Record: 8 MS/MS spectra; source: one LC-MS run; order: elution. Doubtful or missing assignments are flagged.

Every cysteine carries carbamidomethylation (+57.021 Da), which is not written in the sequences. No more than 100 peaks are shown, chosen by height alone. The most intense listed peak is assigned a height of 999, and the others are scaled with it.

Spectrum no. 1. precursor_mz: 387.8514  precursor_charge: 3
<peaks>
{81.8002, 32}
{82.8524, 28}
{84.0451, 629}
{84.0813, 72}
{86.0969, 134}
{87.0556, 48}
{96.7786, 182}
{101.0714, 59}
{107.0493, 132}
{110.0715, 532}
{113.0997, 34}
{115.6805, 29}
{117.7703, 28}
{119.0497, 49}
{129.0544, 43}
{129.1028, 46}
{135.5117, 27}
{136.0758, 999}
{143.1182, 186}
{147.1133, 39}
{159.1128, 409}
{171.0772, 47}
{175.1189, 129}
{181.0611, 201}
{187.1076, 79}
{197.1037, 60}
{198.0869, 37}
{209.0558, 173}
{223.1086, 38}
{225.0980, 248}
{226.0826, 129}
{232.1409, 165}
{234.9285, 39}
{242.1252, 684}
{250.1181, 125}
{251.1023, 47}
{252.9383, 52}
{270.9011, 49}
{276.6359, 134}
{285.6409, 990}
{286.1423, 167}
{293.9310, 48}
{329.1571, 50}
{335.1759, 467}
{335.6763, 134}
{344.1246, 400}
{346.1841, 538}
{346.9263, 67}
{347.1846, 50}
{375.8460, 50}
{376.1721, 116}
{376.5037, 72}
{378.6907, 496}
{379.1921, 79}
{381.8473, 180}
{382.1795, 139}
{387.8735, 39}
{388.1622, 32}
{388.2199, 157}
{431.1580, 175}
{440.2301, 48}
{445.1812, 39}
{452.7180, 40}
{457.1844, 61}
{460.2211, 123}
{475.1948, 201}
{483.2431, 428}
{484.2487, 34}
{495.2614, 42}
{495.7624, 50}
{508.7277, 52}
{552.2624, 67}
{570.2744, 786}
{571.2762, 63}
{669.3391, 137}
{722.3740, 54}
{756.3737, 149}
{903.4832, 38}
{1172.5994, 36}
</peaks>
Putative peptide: QNYSVSHNGR, probability 0.99
Precursor error: +0.1 ppm
From protein: Colicin I receptor (cirA, P17315)
Organism: Escherichia coli
Marked peaks:
| m/z | ion |
|---|---|
| 84.0451 | imm(Q-NH3) |
| 87.0556 | imm(N) |
| 101.0714 | a(1) |
| 110.0715 | imm(H) |
| 136.0758 | imm(Y) |
| 159.1128 | int. SV-CO |
| 175.1189 | y(1) |
| 187.1076 | int. SV |
| 223.1086 | int. YS-CO |
| 225.0980 | b(2)-H2O |
| 226.0826 | b(2)-NH3 |
| 232.1409 | y(2) |
| 242.1252 | y(4)^2+ |
| 251.1023 | int. YS |
| 276.6359 | y(5)-H2O^2+ |
| 285.6409 | y(5)^2+ |
| 286.1423 | y(5)^2+ 13C |
| 329.1571 | y(3)-NH3 |
| 335.1759 | y(6)^2+ |
| 335.6763 | y(6)^2+ 13C |
| 346.1841 | y(3) |
| 347.1846 | y(3) 13C |
| 378.6907 | y(7)^2+ |
| 379.1921 | y(7)^2+ 13C |
| 381.8473 | prec-H2O^3+ |
| 382.1795 | prec-H2O^3+ 13C |
| 460.2211 | y(8)^2+ |
| 475.1948 | b(4)-H2O |
| 483.2431 | y(4) |
| 484.2487 | y(4) 13C |
| 508.7277 | y(9)-NH3^2+ |
| 552.2624 | y(5)-H2O |
| 570.2744 | y(5) |
| 571.2762 | y(5) 13C |
| 669.3391 | y(6) |
| 756.3737 | y(7) |

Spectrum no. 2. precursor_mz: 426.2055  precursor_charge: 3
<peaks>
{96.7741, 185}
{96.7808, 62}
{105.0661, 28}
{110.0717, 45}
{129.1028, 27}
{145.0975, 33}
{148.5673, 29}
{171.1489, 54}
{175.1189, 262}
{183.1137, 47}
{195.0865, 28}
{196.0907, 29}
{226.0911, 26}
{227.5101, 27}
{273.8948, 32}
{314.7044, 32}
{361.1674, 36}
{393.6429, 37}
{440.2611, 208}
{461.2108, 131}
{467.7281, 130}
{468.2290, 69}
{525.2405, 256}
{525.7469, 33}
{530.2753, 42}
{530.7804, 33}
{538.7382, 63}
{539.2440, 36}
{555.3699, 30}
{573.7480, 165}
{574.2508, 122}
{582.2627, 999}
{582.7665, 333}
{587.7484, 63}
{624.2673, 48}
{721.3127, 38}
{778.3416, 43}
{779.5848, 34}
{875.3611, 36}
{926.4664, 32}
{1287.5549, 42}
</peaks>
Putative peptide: INDRGPYGNDR, probability 0.99
Precursor error: -0.7 ppm
From protein: Endolytic peptidoglycan transglycosylase RlpA (rlpA, Q8XBQ1)
Organism: Escherichia coli
Marked peaks:
| m/z | ion |
|---|---|
| 175.1189 | y(1) |
| 361.1674 | y(6)^2+ |
| 461.2108 | y(4) |
| 467.7281 | y(8)^2+ |
| 468.2290 | y(8)^2+ 13C |
| 525.2405 | y(9)^2+ |
| 525.7469 | y(9)^2+ 13C |
| 573.7480 | y(10)-NH3^2+ |
| 574.2508 | y(10)-NH3^2+ 13C |
| 582.2627 | y(10)^2+ |
| 582.7665 | y(10)^2+ 13C |
| 624.2673 | y(5) |
| 778.3416 | y(7) |

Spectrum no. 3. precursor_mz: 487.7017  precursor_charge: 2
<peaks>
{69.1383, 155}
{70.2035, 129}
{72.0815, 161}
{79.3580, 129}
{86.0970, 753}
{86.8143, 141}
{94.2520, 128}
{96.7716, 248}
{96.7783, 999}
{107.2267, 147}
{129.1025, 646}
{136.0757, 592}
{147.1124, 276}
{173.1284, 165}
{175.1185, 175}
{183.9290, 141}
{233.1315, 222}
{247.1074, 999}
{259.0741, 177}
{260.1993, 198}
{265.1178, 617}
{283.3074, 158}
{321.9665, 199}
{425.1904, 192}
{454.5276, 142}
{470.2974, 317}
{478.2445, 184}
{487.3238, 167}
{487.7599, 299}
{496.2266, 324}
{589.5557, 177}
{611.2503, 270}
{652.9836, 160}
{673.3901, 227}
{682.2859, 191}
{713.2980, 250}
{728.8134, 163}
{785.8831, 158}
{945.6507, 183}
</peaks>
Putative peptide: EYADAMM[Oxidation]K, probability 0.60 / EYADAM[Oxidation]MK, probability 0.35
From protein: Dipeptide-binding protein (dppA, P23847)
Organism: Escherichia coli
Marked peaks (first sequence):
| m/z | ion |
|---|---|
| 129.1025 | y(1)-H2O |
| 136.0757 | imm(Y) |
| 147.1124 | y(1) |
| 265.1178 | a(2) |
| 425.1904 | y(3) |
| 496.2266 | y(4) |
| 611.2503 | y(5) |
| 682.2859 | y(6) |

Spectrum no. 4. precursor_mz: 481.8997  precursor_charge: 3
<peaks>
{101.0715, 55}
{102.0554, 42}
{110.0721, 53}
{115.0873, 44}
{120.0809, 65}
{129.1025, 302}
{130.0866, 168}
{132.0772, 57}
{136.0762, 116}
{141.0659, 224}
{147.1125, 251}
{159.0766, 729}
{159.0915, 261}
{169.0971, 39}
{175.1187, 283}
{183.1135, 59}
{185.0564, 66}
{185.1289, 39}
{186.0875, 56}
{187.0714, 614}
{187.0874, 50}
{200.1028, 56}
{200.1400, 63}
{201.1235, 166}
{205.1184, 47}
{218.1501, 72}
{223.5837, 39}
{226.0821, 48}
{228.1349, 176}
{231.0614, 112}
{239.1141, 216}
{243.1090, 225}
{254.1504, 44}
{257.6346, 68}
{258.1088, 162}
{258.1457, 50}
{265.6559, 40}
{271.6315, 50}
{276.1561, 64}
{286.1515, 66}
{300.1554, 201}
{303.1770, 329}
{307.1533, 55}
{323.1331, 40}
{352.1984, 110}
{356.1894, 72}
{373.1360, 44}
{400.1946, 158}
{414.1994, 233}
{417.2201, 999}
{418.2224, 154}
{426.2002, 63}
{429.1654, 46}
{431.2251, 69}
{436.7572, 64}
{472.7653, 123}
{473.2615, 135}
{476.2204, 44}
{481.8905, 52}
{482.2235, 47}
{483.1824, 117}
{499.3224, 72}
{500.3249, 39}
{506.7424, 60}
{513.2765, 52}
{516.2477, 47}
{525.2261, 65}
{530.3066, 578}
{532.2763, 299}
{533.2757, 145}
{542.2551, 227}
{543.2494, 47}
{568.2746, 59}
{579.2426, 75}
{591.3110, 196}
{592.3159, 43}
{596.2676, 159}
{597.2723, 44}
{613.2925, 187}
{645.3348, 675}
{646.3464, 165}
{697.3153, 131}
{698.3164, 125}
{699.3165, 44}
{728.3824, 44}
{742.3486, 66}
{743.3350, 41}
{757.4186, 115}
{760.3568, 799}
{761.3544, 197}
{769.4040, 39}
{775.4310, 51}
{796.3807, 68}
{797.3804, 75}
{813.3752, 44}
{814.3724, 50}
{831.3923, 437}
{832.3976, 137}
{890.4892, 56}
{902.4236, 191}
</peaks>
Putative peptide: DALNQAADDLNQR, probability 0.99
Precursor error: +1.6 ppm
From protein: Cell division protein ZapA (zapA, P0ADS4)
Organism: Escherichia coli
Marked peaks:
| m/z | ion |
|---|---|
| 101.0715 | imm(Q) |
| 159.0766 | a(2) |
| 175.1187 | y(1) |
| 185.1289 | int. AL |
| 187.0714 | b(2) |
| 200.1028 | int. QA |
| 200.1400 | int. LN-CO |
| 228.1349 | int. LN |
| 231.0614 | int. DD |
| 243.1090 | int. NQ |
| 258.1088 | int. AAD |
| 265.6559 | y(4)^2+ |
| 286.1515 | y(2)-NH3 |
| 300.1554 | b(3) |
| 303.1770 | y(2) |
| 356.1894 | int. LNQ |
| 373.1360 | int. AADD |
| 400.1946 | y(3)-NH3 |
| 414.1994 | b(4) |
| 417.2201 | y(3) |
| 418.2224 | y(3) 13C |
| 476.2204 | prec-NH3^3+ |
| 506.7424 | y(9)-H2O^2+ |
| 513.2765 | y(4)-NH3 |
| 525.2261 | b(5)-NH3 |
| 530.3066 | y(4) |
| 542.2551 | b(5) |
| 596.2676 | b(6)-NH3 |
| 597.2723 | b(6)-NH3 13C |
| 613.2925 | b(6) |
| 645.3348 | y(5) |
| 742.3486 | y(6)-H2O |
| 743.3350 | y(6)-NH3 |
| 760.3568 | y(6) |
| 761.3544 | y(6) 13C |
| 814.3724 | y(7)-NH3 |
| 831.3923 | y(7) |
| 832.3976 | y(7) 13C |
| 902.4236 | y(8) |

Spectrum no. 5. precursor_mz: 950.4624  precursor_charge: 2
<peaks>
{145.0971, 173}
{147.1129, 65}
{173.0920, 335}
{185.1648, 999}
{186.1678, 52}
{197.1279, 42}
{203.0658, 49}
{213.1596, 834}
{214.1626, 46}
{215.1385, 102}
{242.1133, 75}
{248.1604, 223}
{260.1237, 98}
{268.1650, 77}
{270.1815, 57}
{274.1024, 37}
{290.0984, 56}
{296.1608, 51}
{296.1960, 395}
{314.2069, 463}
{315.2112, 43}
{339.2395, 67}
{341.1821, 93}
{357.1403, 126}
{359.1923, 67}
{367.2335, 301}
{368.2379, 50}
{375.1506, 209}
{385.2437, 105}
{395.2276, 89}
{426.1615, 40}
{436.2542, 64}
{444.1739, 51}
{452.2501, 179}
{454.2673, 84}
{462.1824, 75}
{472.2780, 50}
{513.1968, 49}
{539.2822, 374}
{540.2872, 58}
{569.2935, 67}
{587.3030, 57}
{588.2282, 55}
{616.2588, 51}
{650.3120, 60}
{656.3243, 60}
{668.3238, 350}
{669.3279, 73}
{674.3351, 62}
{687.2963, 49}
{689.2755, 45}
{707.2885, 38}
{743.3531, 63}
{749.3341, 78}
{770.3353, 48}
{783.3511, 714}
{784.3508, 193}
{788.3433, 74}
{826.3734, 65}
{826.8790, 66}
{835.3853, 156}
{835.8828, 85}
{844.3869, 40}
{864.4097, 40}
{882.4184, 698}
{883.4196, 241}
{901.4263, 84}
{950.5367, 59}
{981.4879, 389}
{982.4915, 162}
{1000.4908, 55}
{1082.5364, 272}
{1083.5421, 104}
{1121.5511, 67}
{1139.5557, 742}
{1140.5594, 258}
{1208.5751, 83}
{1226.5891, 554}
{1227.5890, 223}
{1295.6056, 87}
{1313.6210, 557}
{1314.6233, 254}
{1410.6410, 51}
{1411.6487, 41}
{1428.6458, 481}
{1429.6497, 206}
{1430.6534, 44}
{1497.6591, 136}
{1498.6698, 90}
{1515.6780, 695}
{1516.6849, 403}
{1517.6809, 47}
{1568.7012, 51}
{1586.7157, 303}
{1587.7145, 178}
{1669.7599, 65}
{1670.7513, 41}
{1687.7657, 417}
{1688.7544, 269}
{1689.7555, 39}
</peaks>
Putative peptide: VITASDSSGTVVDESGFTK, probability 0.99
Precursor error: -0.4 ppm
From protein: NADP-specific glutamate dehydrogenase (gdhA, P00370)
Organism: Escherichia coli
Marked peaks:
| m/z | ion |
|---|---|
| 145.0971 | int. TA-CO |
| 147.1129 | y(1) |
| 173.0920 | int. TA |
| 185.1648 | a(2) |
| 186.1678 | a(2) 13C |
| 197.1279 | int. IT-H2O |
| 203.0658 | int. SD |
| 213.1596 | b(2) |
| 214.1626 | b(2) 13C |
| 215.1385 | int. IT |
| 242.1133 | int. TAS-H2O |
| 248.1604 | y(2) |
| 260.1237 | int. TAS |
| 274.1024 | int. ASD |
| 290.0984 | int. SDS |
| 296.1960 | b(3)-H2O |
| 314.2069 | b(3) |
| 315.2112 | b(3) 13C |
| 367.2335 | b(4)-H2O |
| 368.2379 | b(4)-H2O 13C |
| 375.1506 | int. TASD |
| 385.2437 | b(4) |
| 395.2276 | y(3) |
| 452.2501 | y(4) |
| 454.2673 | b(5)-H2O |
| 472.2780 | b(5) |
| 539.2822 | y(5) |
| 540.2872 | y(5) 13C |
| 569.2935 | b(6)-H2O |
| 587.3030 | b(6) |
| 650.3120 | y(6)-H2O |
| 656.3243 | b(7)-H2O |
| 668.3238 | y(6) |
| 669.3279 | y(6) 13C |
| 674.3351 | b(7) |
| 743.3531 | b(8)-H2O |
| 749.3341 | y(15)-H2O^2+ |
| 783.3511 | y(7) |
| 784.3508 | y(7) 13C |
| 835.3853 | y(17)-H2O^2+ |
| 835.8828 | y(17)-H2O^2+ 13C |
| 844.3869 | y(17)^2+ |
| 864.4097 | y(8)-H2O |
| 882.4184 | y(8) |
| 883.4196 | y(8) 13C |
| 901.4263 | b(10)-H2O |
| 981.4879 | y(9) |
| 982.4915 | y(9) 13C |
| 1000.4908 | b(11)-H2O |
| 1082.5364 | y(10) |
| 1083.5421 | y(10) 13C |
| 1121.5511 | y(11)-H2O |
| 1139.5557 | y(11) |
| 1140.5594 | y(11) 13C |
| 1208.5751 | y(12)-H2O |
| 1226.5891 | y(12) |
| 1227.5890 | y(12) 13C |
| 1295.6056 | y(13)-H2O |
| 1313.6210 | y(13) |
| 1314.6233 | y(13) 13C |
| 1410.6410 | y(14)-H2O |
| 1411.6487 | y(14)-H2O 13C |
| 1428.6458 | y(14) |
| 1429.6497 | y(14) 13C |
| 1430.6534 | y(14) 13C2 |
| 1497.6591 | y(15)-H2O |
| 1498.6698 | y(15)-H2O 13C |
| 1515.6780 | y(15) |
| 1516.6849 | y(15) 13C |
| 1517.6809 | y(15) 13C2 |
| 1568.7012 | y(16)-H2O |
| 1586.7157 | y(16) |
| 1587.7145 | y(16) 13C |
| 1669.7599 | y(17)-H2O |
| 1670.7513 | y(17)-H2O 13C |
| 1687.7657 | y(17) |

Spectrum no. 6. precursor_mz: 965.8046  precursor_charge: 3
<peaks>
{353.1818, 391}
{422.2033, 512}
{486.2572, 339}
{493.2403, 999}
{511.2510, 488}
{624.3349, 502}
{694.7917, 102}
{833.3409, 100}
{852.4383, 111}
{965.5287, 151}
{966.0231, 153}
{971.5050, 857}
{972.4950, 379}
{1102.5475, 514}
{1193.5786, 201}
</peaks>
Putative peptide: [Gln->pyro-Glu]-QLQSALVETAQNNQDAVMPGYTHLQR, probability 0.60 / other, probability 0.40
Marked peaks:
| m/z | ion |
|---|---|
| 353.1818 | b(3) |
| 422.2033 | b(4)-H2O |
| 486.2572 | y(8)^2+ |
| 493.2403 | b(5)-H2O |
| 511.2510 | b(5) |
| 624.3349 | b(6) |
| 852.4383 | b(8) |
| 971.5050 | y(8) |
| 1102.5475 | y(9) |

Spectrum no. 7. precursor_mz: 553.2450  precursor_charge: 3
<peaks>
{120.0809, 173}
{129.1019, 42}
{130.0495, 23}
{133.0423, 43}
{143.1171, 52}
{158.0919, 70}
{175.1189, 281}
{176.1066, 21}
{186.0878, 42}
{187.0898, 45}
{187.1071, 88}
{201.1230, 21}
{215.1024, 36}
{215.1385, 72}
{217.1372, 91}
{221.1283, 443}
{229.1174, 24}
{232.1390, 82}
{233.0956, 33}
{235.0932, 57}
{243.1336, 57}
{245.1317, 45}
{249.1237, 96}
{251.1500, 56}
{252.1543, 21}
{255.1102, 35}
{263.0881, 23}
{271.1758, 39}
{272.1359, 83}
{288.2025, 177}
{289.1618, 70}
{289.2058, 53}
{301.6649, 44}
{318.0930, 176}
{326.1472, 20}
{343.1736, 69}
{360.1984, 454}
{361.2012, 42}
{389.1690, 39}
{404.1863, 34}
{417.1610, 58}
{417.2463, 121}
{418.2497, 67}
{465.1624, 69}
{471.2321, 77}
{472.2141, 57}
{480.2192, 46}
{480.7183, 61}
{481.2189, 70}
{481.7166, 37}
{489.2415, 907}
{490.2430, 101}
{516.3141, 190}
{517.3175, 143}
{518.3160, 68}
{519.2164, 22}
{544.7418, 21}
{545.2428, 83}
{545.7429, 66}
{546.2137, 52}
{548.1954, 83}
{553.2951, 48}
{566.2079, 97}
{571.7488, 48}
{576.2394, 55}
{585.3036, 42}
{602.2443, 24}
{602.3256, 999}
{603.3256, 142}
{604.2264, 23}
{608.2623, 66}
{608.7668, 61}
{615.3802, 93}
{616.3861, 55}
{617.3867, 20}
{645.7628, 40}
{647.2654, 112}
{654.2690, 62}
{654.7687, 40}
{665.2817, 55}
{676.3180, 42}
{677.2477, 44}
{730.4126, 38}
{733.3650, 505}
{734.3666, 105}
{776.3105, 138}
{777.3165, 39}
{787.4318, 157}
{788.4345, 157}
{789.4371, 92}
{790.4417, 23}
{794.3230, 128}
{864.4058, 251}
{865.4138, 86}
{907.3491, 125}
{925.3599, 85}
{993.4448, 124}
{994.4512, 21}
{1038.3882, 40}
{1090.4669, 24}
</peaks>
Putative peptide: TFSDDVEMMLEANR, probability 0.99
Precursor error: +0.5 ppm
From protein: Argininosuccinate synthase (argG, Q8X9M0)
Organism: Escherichia coli
Marked peaks:
| m/z | ion |
|---|---|
| 120.0809 | imm(F) |
| 158.0919 | y(1)-NH3 |
| 175.1189 | y(1) |
| 186.0878 | int. AN |
| 187.1071 | int. DV-CO |
| 201.1230 | int. VE-CO |
| 215.1024 | int. DV |
| 215.1385 | int. LE-CO |
| 217.1372 | int. ML-CO |
| 221.1283 | a(2) |
| 229.1174 | int. VE |
| 235.0932 | int. MM-CO |
| 243.1336 | int. LE |
| 245.1317 | int. ML |
| 249.1237 | b(2) |
| 263.0881 | int. MM |
| 272.1359 | y(2)-NH3 |
| 289.1618 | y(2) |
| 301.6649 | y(5)^2+ |
| 318.0930 | int. SDD |
| 343.1736 | y(3)-NH3 |
| 360.1984 | y(3) |
| 361.2012 | y(3) 13C |
| 417.1610 | int. SDDV |
| 465.1624 | int. FSDD |
| 471.2321 | y(4)-H2O |
| 472.2141 | y(4)-NH3 |
| 489.2415 | y(4) |
| 490.2430 | y(4) 13C |
| 548.1954 | b(5)-H2O |
| 566.2079 | b(5) |
| 585.3036 | y(5)-NH3 |
| 602.3256 | y(5) |
| 603.3256 | y(5) 13C |
| 647.2654 | b(6)-H2O |
| 665.2817 | b(6) |
| 733.3650 | y(6) |
| 734.3666 | y(6) 13C |
| 776.3105 | b(7)-H2O |
| 777.3165 | b(7)-H2O 13C |
| 794.3230 | b(7) |
| 864.4058 | y(7) |
| 865.4138 | y(7) 13C |
| 907.3491 | b(8)-H2O |
| 925.3599 | b(8) |
| 993.4448 | y(8) |
| 994.4512 | y(8) 13C |
| 1038.3882 | b(9)-H2O |
Probable co-eluting peptide: LHVHDENNECGIGDVVEIR (4+), giving b(2) 251.1500, y(2) 288.2025, y(3) 417.2463, y(4) 516.3141, y(5) 615.3802, y(6) 730.4126, y(7) 787.4318

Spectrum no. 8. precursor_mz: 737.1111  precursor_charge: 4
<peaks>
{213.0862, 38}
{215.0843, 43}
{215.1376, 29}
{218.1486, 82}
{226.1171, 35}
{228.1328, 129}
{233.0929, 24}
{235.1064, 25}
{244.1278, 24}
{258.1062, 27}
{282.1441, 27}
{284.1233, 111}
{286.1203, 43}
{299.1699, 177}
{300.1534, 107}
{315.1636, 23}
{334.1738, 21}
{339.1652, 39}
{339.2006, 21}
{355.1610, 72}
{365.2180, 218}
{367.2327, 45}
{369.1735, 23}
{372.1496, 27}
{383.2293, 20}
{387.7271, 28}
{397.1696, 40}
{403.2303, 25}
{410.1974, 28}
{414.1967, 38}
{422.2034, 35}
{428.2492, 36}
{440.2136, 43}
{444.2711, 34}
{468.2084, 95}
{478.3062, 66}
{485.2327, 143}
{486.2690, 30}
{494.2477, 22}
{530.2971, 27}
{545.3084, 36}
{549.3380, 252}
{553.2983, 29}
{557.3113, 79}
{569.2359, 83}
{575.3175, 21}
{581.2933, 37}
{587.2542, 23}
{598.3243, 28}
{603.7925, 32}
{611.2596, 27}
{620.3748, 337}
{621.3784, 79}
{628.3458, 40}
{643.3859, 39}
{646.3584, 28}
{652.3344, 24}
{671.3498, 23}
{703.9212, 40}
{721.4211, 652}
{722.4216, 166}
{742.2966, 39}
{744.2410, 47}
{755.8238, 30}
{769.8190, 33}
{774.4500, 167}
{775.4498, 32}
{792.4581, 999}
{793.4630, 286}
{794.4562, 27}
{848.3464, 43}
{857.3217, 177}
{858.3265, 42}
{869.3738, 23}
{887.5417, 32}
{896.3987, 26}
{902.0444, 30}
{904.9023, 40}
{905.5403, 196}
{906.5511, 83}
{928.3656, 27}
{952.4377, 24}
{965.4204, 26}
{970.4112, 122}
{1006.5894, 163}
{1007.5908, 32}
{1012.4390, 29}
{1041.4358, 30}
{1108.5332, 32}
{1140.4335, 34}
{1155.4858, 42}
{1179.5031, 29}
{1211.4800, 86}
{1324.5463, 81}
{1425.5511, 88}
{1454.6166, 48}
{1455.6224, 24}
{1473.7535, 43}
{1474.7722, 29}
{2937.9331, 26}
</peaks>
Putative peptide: GELNAIDMDMNHIPDAAMTIATAALFAK, probability 0.99
Precursor error: +0.7 ppm
From protein: 3-phosphoshikimate 1-carboxyvinyltransferase (aroA, P0A6D4)
Organism: Escherichia coli
Marked peaks:
| m/z | ion |
|---|---|
| 213.0862 | int. PD |
| 215.0843 | int. MT-H2O |
| 215.1376 | int. TI |
| 218.1486 | y(2) |
| 226.1171 | int. ATA-H2O |
| 228.1328 | int. LN |
| 233.0929 | int. MT |
| 244.1278 | int. ATA |
| 258.1062 | int. DAA |
| 282.1441 | b(3)-H2O |
| 284.1233 | int. PDA |
| 299.1699 | int. LNA |
| 300.1534 | b(3) |
| 315.1636 | int. ATAA |
| 355.1610 | int. PDAA |
| 365.2180 | y(3) |
| 387.7271 | y(8)-H2O^2+ |
| 397.1696 | b(4)-NH3 |
| 403.2303 | int. AALF |
| 414.1967 | b(4) |
| 444.2711 | y(9)-H2O^2+ |
| 468.2084 | b(5)-NH3 |
| 478.3062 | y(4) |
| 485.2327 | b(5) |
| 549.3380 | y(5) |
| 581.2933 | b(6)-NH3 |
| 598.3243 | b(6) |
| 620.3748 | y(6) |
| 621.3784 | y(6) 13C |
| 721.4211 | y(7) |
| 722.4216 | y(7) 13C |
| 774.4500 | y(8)-H2O |
| 775.4498 | y(8)-H2O 13C |
| 792.4581 | y(8) |
| 793.4630 | y(8) 13C |
| 869.3738 | b(16)^2+ |
| 887.5417 | y(9)-H2O |
| 904.9023 | b(17)^2+ |
| 905.5403 | y(9) |
| 906.5511 | y(9) 13C |
| 970.4112 | b(18)^2+ |
| 1006.5894 | y(10) |
| 1007.5908 | y(10) 13C |
| 1012.4390 | b(19)-NH3^2+ |
| 1108.5332 | y(21)-NH3^2+ |
| 1454.6166 | b(13) |
| 1455.6224 | b(13) 13C |
| 1473.7535 | y(15)-H2O |

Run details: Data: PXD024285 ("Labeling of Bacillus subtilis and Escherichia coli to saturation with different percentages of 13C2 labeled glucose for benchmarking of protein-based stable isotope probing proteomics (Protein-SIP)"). Species listed for the study: Escherichia coli and Bacillus subtilis subsp. subtilis 6051-HGW. Benchmark for protein-based stable isotope probing: Escherichia coli and Bacillus subtilis pure cultures were grown to saturation labeling with glucose in which 0 to 10% was replaced by single-carbon labeled 13C2 glucose (eight levels, triplicate cultures). Proteomes were measured to test algorithms estimating 13C content of peptides. The sample: strain: K12; material: cells; medium: M9 minimal medium with glucose; treatment: glucose-2-13C labeling; dose: 0% 13C2 glucose (natural abundance). Protease for the digest: trypsin. MS instrument: Q Exactive Plus | fragmentation: HCD.